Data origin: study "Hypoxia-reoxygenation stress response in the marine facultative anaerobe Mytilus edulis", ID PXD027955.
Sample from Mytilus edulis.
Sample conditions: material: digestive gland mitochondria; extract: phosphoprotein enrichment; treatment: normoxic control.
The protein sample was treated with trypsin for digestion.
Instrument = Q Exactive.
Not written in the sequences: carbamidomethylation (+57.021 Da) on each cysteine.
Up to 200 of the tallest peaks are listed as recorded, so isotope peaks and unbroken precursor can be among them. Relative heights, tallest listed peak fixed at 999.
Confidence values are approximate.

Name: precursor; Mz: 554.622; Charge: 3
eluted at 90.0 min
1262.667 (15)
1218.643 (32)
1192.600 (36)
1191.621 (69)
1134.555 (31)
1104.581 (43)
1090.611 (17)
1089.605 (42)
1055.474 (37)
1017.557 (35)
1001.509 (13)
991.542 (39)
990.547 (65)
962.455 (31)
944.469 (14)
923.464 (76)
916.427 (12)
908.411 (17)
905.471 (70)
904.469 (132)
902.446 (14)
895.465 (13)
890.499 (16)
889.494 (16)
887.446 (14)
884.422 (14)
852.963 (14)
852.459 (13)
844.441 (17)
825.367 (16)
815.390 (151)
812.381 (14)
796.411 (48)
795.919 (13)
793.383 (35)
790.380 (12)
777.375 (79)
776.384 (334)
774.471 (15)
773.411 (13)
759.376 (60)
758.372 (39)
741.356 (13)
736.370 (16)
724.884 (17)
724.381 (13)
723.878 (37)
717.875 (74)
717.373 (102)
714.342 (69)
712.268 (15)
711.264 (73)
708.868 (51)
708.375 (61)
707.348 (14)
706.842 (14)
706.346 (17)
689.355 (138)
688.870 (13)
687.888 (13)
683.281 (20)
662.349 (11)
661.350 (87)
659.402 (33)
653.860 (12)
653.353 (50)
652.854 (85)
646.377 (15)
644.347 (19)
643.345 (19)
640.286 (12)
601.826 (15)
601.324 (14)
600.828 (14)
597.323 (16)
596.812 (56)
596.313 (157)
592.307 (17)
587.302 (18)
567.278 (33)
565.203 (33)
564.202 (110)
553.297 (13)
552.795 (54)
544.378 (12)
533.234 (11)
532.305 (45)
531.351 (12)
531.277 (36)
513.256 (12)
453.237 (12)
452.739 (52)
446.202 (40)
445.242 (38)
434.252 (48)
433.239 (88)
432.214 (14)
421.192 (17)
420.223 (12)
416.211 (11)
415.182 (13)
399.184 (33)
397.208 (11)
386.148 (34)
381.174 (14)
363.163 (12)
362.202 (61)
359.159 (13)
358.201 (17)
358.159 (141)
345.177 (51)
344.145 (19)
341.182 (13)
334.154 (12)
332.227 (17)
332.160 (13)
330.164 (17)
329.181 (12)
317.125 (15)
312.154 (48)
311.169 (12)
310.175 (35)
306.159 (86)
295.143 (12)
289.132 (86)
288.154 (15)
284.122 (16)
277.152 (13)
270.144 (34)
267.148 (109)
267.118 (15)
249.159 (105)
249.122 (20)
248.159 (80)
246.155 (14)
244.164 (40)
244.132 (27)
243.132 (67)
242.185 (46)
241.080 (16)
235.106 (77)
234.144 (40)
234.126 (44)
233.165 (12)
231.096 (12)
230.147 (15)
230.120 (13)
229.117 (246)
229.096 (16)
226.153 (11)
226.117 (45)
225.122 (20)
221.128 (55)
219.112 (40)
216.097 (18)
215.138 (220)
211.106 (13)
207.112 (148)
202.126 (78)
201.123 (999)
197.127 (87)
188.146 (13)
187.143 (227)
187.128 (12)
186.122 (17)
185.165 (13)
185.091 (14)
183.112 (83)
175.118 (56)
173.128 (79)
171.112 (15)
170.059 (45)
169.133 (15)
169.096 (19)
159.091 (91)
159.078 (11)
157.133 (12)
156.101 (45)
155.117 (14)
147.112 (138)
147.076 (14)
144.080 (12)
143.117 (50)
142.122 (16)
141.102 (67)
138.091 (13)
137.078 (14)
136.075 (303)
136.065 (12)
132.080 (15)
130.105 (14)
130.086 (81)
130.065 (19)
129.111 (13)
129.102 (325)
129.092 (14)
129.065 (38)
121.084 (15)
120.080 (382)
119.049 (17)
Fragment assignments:
129.102 → y1-H2O
130.086 → y1-NH3
143.117 → internal VA-CO
147.112 → y1
171.112 → internal VA
201.123 → a2
202.126 → a2 isotope
211.106 → b2-H2O
215.138 → internal LE-CO
216.097 → internal NT
225.122 → internal LE-H2O
229.117 → b2
230.120 → b2 isotope
230.147 → y2-H2O
242.185 → internal LK
243.132 → internal LE
248.159 → y2
270.144 → internal ISS-H2O
288.154 → internal ISS
330.164 → a3
344.145 → internal DEV
345.177 → y3-NH3
358.159 → b3
359.159 → b3 isotope
362.202 → y3
415.182 → internal DEVA
416.211 → y4-NH3
433.239 → y4
452.739 → y8^2
453.237 → y8^2 isotope
532.305 → y5
552.795 → y10^2
553.297 → y10^2 isotope
587.302 → y11-H2O^2
596.313 → y11^2
596.812 → y11^2 isotope
643.345 → y6-H2O
644.347 → y12-NH3^2
652.854 → y12^2
653.353 → y12^2 isotope
653.860 → y12^2 2nd isotope
661.350 → y6
662.349 → y6 isotope
708.375 → y13-H2O^2
708.868 → y13-NH3^2
717.373 → y13^2
717.875 → y13^2 isotope
758.372 → b14^2
887.446 → y8-NH3
904.469 → y8
905.471 → y8 isotope
1001.509 → b9
1017.557 → y9
1104.581 → y10
1191.621 → y11
Sequence: DLEISSLKDEVANTK
Reliability: 0.99
Intensity explained: 43% | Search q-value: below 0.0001 | Precursor neutral mass: 1660.844 Da | Stretches of unproven order: D1-L2, K8-D9